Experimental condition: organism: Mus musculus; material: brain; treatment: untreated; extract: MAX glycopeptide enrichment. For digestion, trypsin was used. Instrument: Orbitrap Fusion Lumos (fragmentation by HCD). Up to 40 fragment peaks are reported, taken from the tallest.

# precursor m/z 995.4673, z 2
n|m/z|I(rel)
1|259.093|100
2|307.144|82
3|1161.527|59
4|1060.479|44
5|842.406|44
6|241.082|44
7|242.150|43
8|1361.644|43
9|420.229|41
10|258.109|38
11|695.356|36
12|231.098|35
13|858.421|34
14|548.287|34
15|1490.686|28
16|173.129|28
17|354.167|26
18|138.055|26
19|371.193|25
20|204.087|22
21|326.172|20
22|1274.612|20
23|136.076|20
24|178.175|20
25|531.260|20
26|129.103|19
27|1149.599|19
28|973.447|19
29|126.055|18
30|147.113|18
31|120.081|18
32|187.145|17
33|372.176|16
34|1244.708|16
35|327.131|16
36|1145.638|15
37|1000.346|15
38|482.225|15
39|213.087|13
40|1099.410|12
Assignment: EEIQESLTSDYFQIC[Carbamidomethyl]K [secure, 99%]
PTMs: carbamidomethylation on C15 | Elemental formula: C86H132N20O32S | Error: +8.2 ppm | Intensity explained: 74% | Cleavages seen: 14 of 15 | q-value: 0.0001 | Taxon: Mus musculus | Order taken from the database: none
Annotated peaks: 259.093: b2; 307.144: y2; 1161.527: y9; 1060.479: y8; 241.082: b2-18; 242.150: internal IQ; 1361.644: y11; 420.229: y3; 258.109: internal QE; 695.356: y5; 231.098: a2; 858.421: y6; 548.287: y4; 1490.686: y12; 354.167: b3-18; 371.193: internal EIQ; 1274.612: y10; 136.076: immonium Y; 531.260: y4-17; 129.103: y1-18; 973.447: y7; 147.113: y1; 120.081: immonium F; 372.176: b3; 482.225: b4-18